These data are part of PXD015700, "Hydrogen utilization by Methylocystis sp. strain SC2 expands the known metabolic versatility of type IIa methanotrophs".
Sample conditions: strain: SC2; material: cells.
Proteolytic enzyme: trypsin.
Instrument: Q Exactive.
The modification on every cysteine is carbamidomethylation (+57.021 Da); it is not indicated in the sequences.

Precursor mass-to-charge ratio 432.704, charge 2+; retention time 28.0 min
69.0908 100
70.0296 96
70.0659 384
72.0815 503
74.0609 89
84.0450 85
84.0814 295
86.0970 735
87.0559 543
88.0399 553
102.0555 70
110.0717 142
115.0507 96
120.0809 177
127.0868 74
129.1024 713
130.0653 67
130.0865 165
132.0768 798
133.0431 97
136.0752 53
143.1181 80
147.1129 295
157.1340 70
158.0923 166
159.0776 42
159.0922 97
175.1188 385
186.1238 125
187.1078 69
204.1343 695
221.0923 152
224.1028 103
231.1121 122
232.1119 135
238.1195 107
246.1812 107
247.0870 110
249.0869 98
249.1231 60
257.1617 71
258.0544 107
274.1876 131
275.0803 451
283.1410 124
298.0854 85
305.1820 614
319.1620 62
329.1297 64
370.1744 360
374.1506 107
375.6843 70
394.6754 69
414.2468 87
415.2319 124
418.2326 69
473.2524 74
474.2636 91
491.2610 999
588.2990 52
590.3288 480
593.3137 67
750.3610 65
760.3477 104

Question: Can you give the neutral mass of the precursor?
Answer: 863.393 Da, the result of (m/z minus 1.00728) times 2.

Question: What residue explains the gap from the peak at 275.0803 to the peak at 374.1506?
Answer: The residue matching the gap of 99.0703 is valine (V), residue mass 99.0684.

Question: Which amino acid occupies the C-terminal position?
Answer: Lysine (K).

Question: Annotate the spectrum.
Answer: 72.0815 [V immonium], 74.0609 [T immonium], 84.0814 [K-NH3 immonium], 87.0559 [a1], 129.1024 [y1-H2O], 130.0865 [y1-NH3], 133.0431 [C(cam) immonium], 147.1129 [y1], 159.0776 [int. TG], 159.0922 [W immonium], 186.1238 [y2-H2O], 187.1078 [y2-NH3], 204.1343 [y2], 247.0870 [a2], 258.0544 [b2-NH3], 275.0803 [b2], 305.1820 [y3], 374.1506 [b3], 375.6843 [y6(2+)], 473.2524 [y4-H2O], 491.2610 [y4], 590.3288 [y5], 750.3610 [y6]

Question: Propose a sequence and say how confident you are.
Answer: NCVWTGK
Probability correct: 0.99

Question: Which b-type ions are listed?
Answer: b2 and b3.

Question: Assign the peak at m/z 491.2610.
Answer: At m/z 491.2610 the ion is y4, which denotes the last 4 residues (WTGK), charge 1+.